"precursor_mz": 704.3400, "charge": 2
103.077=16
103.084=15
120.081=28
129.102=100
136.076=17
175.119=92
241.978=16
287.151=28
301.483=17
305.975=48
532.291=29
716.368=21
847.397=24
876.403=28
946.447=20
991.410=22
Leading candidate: YLGQPEMGDKNR
Chance of being right: 0.90
Other possibilities: none found
Modifications: none | Precursor error: +3.0 ppm | Bonds covered: 4 of 11 | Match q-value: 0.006 | Organism: Homo sapiens | Neutral mass: 1406.665 Da
Ion assignments: {"imm. Y": 136.076, "y(1)": 175.119, "y(4)": 532.291, "b(8)": 876.403, "y(8)": 946.447, "b(9)": 991.410}

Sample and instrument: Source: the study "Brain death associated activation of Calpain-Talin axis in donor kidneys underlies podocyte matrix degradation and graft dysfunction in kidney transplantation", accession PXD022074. The sample was prepared from Homo sapiens. Sample conditions: run type: fraction series; material: kidney cortex biopsy, pooled; fraction: gel slice 20. Proteins were subjected to digestion with trypsin. Instrument = Q Exactive HF.